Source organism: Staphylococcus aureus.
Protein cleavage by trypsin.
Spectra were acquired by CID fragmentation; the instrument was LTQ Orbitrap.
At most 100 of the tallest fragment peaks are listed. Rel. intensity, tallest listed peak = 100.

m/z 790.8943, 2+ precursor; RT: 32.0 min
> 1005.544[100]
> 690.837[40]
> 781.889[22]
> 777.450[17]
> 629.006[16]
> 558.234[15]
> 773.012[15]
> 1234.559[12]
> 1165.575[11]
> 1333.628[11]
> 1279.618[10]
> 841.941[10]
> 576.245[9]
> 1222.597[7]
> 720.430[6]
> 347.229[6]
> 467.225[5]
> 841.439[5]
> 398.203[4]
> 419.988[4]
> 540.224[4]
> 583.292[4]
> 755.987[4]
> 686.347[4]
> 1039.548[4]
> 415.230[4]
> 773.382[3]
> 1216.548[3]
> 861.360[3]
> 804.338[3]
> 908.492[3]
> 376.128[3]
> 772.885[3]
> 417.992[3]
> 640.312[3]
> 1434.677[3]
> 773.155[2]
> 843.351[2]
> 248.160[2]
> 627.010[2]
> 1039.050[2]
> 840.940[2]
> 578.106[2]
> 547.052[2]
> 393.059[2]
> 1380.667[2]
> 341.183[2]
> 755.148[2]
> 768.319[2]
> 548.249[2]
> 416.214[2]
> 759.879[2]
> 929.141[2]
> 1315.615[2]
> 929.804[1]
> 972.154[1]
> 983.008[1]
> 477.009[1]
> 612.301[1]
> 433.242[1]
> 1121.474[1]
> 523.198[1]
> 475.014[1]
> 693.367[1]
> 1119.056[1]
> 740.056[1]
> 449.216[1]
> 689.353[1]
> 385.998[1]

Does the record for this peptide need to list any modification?
Yes. Modification list: carbamidomethylation on C6.

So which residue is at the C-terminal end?
K (lysine).

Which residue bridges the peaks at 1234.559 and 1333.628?
The gap is 99.069, which matches valine (V), residue mass 99.068.

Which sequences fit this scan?
SLTGGC(+57.02)PMGPYIVTK
P(correct): 0.99
Alternative assignments: n/a

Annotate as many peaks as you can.
y2 = 248.160, y3 = 347.229, y6 = 720.430, y7 = 777.450, y8 = 908.492, y9 = 1005.544, y10 = 1165.575, y10^2 = 583.292, y11 = 1222.597, y12 = 1279.618, y12^2 = 640.312, y13 = 1380.667, y13^2 = 690.837, b5 = 416.214, b6 = 576.245, b8 = 804.338, b9 = 861.360, b11 = 1121.474, b12 = 1234.559, b13 = 1333.628, b14 = 1434.677, b4-H2O = 341.183, b5-H2O = 398.203, b6-H2O = 558.234, b9-H2O = 843.351, b12-H2O = 1216.548, b13-H2O = 1315.615, a6 = 548.249, p-H2O^2 = 781.889, int TGGC(+57.02) = 376.128

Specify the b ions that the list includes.
b5, b6, b8, b9, b11, b12, b13 and b14.